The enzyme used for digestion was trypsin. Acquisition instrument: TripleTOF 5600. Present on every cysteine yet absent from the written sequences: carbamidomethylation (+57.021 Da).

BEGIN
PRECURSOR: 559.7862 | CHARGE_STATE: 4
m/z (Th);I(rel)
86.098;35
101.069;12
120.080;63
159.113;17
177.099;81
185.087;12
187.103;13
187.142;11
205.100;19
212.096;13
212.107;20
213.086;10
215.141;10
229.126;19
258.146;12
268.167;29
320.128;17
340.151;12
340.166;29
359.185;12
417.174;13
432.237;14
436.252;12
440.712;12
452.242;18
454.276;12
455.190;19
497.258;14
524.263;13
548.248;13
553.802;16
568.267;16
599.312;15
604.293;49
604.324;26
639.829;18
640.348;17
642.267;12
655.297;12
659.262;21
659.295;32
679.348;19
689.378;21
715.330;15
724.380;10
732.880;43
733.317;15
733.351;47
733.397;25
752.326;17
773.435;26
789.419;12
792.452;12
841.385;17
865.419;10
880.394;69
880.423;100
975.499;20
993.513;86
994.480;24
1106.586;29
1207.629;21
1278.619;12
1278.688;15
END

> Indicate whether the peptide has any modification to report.
No modification to report.

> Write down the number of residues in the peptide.
The peptide is 20 residues long.

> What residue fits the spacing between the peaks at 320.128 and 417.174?
The residue matching the gap of 97.046 is proline (P), residue mass 97.053.

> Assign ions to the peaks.
y5: 604.293
y6: 733.351
y7: 880.423
y7^2: 440.712
y8: 993.513
y8^2: 497.258
y9: 1106.586
y9^2: 553.802
y10: 1207.629
y10^2: 604.324
y11: 1278.688
y11^2: 639.829
y12^2: 689.378
y13^2: 732.880
y14^2: 789.419
b2: 205.100
b3: 320.128
b4: 417.174
b6: 659.295
y2-H2O: 258.146
y6-H2O: 715.330
y8-H2O: 975.499
y13-NH3^2: 724.380
b6-NH3: 642.267
b8-H2O: 841.385
a2: 177.099
TL internal: 215.141
PNQ internal: 340.166
DPNQ internal: 455.190
L/I immonium: 86.098
F immonium: 120.080

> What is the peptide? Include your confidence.
GFDPNQLSVATLLFEGDREK
Estimated probability: 99%

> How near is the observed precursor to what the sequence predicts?
Calc. m/z 559.7866, error -0.7 ppm.

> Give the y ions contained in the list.
y5, y6, y7, y8, y9, y10, y11, y12, y13 and y14.

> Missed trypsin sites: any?
1 left uncut: after R18.